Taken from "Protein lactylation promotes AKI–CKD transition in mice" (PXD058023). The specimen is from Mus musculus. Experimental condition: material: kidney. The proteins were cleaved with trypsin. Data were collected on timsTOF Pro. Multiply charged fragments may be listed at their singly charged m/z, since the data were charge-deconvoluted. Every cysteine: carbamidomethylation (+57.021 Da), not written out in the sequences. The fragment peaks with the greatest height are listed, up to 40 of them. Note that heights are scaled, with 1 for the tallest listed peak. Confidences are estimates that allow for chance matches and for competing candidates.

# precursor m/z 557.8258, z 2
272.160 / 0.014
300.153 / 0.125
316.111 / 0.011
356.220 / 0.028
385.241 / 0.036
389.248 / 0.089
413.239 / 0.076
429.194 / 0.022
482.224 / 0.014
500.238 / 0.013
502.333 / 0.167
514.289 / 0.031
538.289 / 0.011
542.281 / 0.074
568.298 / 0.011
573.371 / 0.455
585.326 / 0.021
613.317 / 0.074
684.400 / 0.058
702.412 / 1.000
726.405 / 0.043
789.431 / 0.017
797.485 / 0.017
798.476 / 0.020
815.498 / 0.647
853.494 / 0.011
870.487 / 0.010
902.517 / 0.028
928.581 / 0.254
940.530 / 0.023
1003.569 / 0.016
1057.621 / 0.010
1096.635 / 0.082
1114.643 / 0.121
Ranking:
1. GELLEAIK[+86.0368]R, probability 90%
Modifications: hydroxyisobutyrylation on K8
Calculated monoisotopic mass: 1113.6394 Da
Precursor mass error: -2.1 ppm
Share of listed intensity explained: 92%
Bonds covered: 8 of 8
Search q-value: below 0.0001
Neutral mass: 1113.637 Da
Stretches of unproven order: none
Fragment matches:
- 272.160: a3
- 300.153: b3
- 385.241: a4
- 389.248: y2
- 413.239: b4
- 502.333: y3
- 514.289: a5
- 542.281: b5
- 573.371: y4
- 585.326: a6
- 613.317: b6
- 684.400: y5-H2O
- 702.412: y5
- 726.405: b7
- 797.485: y6-H2O
- 798.476: y6-NH3
- 815.498: y6
- 928.581: y7
- 940.530: b8
- 1057.621: y8
- 1114.643: precursor